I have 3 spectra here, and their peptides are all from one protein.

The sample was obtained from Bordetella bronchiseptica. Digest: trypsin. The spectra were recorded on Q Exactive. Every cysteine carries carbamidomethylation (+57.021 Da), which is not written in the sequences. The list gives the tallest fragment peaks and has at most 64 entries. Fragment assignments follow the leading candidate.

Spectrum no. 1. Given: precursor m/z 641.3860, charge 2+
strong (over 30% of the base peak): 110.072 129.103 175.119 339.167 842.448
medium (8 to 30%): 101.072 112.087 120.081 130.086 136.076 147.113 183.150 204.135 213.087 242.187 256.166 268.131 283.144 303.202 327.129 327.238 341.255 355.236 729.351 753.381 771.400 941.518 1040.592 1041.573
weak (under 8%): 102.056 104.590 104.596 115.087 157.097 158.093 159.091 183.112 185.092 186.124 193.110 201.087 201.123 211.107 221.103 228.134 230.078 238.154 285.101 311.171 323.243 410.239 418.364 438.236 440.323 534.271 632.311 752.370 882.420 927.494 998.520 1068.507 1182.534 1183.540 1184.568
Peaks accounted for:
m/z 175.119: y1 +R
m/z 632.311: y5
m/z 842.448: y7 +PL
m/z 941.518: y8 +V
m/z 1040.592: y9 +V
m/z 242.187: b2 +IK
m/z 341.255: b3 +V
m/z 440.323: b4 +V
m/z 158.093: y1-NH3
m/z 323.243: b3-H2O
m/z 327.238: int KVV
m/z 101.072: immonium Q
m/z 112.087: immonium R-NH3
Likeliest peptide: IKVVPLNSQQR (prob. 0.99)

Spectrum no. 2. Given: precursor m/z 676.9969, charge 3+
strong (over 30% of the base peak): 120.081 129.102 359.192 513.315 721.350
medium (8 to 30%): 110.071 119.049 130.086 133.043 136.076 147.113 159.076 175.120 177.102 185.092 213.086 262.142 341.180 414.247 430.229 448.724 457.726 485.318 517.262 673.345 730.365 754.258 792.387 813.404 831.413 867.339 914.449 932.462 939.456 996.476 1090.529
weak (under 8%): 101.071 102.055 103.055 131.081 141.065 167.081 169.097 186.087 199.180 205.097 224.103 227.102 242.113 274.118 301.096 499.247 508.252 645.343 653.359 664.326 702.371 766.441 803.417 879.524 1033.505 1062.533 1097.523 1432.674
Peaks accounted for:
m/z 147.113: y1 +K
m/z 262.142: y2 +D
m/z 359.192: y3 +P
m/z 430.229: y4 +A
m/z 517.262: y5 +S
m/z 664.326: y6 +F
m/z 721.350: y7 +G
m/z 792.387: y8 +A
m/z 939.456: y9 +F
m/z 996.476: y10 +G
m/z 1097.523: y11 +T
m/z 414.247: b4
m/z 513.315: b5 +V
m/z 673.345: b6 +C
m/z 730.365: b7 +G
m/z 831.413: b8 +T
m/z 932.462: b9 +T
m/z 1033.505: b10 +T
m/z 1090.529: b11 +G
m/z 129.102: y1-H2O
m/z 130.086: y1-NH3
m/z 341.180: y3-H2O
m/z 499.247: y5-H2O
m/z 813.404: b8-H2O
m/z 914.449: b9-H2O
m/z 457.726: b9-H2O²⁺
m/z 508.252: b10-H2O²⁺
m/z 485.318: a5
m/z 702.371: a7
m/z 803.417: a8
m/z 1062.533: a11
m/z 131.081: int GT-CO
m/z 141.065: int GT-H2O
m/z 159.076: int GT
m/z 169.097: int AP
m/z 177.102: int GF-CO
m/z 185.092: int PD-CO
m/z 205.097: int GF
m/z 213.086: int PD
m/z 120.081: immonium F
m/z 133.043: immonium C(cam)
Likeliest peptide: RGTVVCGTTTGFAGFSAPDK (prob. 0.99)

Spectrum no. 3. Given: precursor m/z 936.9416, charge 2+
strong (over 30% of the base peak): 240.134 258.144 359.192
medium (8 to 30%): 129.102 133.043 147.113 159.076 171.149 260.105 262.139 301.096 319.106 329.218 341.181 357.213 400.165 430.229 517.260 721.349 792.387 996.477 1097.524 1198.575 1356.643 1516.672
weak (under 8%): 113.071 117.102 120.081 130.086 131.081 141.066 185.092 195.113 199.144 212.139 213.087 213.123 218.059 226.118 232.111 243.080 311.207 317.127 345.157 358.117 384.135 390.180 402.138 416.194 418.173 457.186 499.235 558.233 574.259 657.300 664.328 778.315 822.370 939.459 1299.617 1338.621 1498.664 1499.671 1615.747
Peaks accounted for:
m/z 147.113: y1 +K
m/z 262.139: y2 +D
m/z 359.192: y3 +P
m/z 430.229: y4 +A
m/z 517.260: y5 +S
m/z 664.328: y6 +F
m/z 721.349: y7 +G
m/z 792.387: y8 +A
m/z 939.459: y9 +F
m/z 996.477: y10 +G
m/z 1097.524: y11 +T
m/z 1198.575: y12 +T
m/z 1299.617: y13 +T
m/z 1516.672: y15 +CG
m/z 1615.747: y16 +V
m/z 159.076: b2 +GT
m/z 258.144: b3 +V
m/z 357.213: b4 +V
m/z 574.259: b6 +CG
m/z 129.102: y1-H2O
m/z 130.086: y1-NH3
m/z 341.181: y3-H2O
m/z 1498.664: y15-H2O
m/z 141.066: b2-H2O
m/z 240.134: b3-H2O
m/z 499.235: b5-H2O
m/z 657.300: b7-H2O
m/z 1338.621: b14-H2O
m/z 131.081: a2
m/z 329.218: a4
m/z 171.149: int VV-CO
m/z 185.092: int PD-CO
m/z 199.144: int VV
m/z 213.087: int PD
m/z 218.059: int CG
m/z 232.111: int VC-CO
m/z 260.105: int VC
m/z 301.096: int CGT-H2O
m/z 317.127: int VCG
m/z 319.106: int CGT
m/z 416.194: int VVCG
m/z 418.173: int VCGT
m/z 120.081: immonium F
m/z 133.043: immonium C(cam)
m/z 1499.671: y15-H2O M+1
Likeliest peptide: GTVVCGTTTGFAGFSAPDK (prob. 0.99)

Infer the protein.
General L-amino acid-binding periplasmic protein AapJ (aapJ_3, A0ABR4RH99).

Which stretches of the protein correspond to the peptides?
RGTVVCGTTTGFAGFSAPDK (31-50), GTVVCGTTTGFAGFSAPDK (32-50), IKVVPLNSQQR (76-86).

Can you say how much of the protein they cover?
31 of 338 amino acid residues (9%).